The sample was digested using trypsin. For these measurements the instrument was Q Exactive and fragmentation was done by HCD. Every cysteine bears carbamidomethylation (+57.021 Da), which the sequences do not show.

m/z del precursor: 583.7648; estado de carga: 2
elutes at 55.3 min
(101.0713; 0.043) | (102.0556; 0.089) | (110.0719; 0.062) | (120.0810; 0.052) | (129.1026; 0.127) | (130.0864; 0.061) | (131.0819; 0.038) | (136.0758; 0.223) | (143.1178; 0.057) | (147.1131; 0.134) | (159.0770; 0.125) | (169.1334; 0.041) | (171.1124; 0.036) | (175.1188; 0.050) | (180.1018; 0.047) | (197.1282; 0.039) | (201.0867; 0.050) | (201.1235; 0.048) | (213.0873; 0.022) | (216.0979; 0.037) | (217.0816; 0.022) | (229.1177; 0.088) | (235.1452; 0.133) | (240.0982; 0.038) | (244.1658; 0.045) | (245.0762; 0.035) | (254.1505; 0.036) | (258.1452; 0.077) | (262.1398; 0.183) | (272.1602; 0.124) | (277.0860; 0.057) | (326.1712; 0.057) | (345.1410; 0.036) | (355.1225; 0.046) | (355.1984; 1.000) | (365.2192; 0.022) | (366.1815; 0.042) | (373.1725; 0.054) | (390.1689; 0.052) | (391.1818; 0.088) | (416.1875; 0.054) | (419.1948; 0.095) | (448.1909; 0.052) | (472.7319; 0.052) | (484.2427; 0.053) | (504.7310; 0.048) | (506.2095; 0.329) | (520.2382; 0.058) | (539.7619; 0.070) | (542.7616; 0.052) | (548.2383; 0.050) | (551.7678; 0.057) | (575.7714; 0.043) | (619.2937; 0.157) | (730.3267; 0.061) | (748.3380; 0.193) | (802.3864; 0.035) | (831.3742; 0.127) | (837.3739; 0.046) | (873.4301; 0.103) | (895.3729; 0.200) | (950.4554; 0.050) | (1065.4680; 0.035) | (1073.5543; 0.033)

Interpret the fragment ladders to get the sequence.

Neutral mass 1165.515 Da (precursor m/z 583.7648, 2+).

The y-ion series, read from the C-terminus, with a start of 19.018 (water plus a proton):
y1 147.1131: +128.0953 = K
y2 262.1398: +115.0267 = D
y3 391.1818: +129.0420 = E
y4 506.2095: +115.0277 = maybe D
y5 619.2937: +113.0842 = L/I
y6 748.3380: +129.0443 = E
y7 895.3729: +147.0349 = M(+15.99)
y9 1065.4680: +170.0951 = a gap that may be A + V, or G + L/I (this step gives no order)
Remaining mass between the last y ion and MH+: 101.05 = T

Reading from the N-terminal end, the b series starts at a proton (1.007):
b2 159.0770: +158.0697 = a gap that may be A + S, or G + T (this step gives no order)
b3 272.1602: +113.0832 = L/I
b4 419.1948: +147.0346 = M(+15.99)
b5 548.2383: +129.0435 = E

Given the precursor mass, the b ion at 159.0770 and the y ion at 1065.4680 break bonds that are 57.02 apart: G

Result: TGLM(+15.99)EL{115.0277}EDK, incomplete where a mass is shown. I and L are not distinguished.

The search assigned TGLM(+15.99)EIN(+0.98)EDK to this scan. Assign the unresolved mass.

N(+0.98) weighs 115.027, for the gap of 115.0277.
The peptide's calculated mass is 1165.517 Da.

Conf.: 99%
Fragment ions: b4-CH4SO 355.20; y4 506.21; y7 895.37; y6 748.34; y2 262.14; y5 619.29; y1 147.11; y7-CH4SO 831.37; y1-H2O 129.10; b2 159.08; b3 272.16; b4 419.19; immonium E 102.06; y3 391.18; y1-NH3 130.09; y6-H2O 730.33; parent-CH4SO^2 551.77; y3-H2O 373.17; y7-CH4SO^2 416.19; b5-CH4SO 484.24; LM(+15.99)E internal 390.17; y7^2 448.19; y8-CH4SO^2 472.73; b5 548.24; y8^2 504.73; a3 244.17; a2 131.08; b3-H2O 254.15; y9 1065.47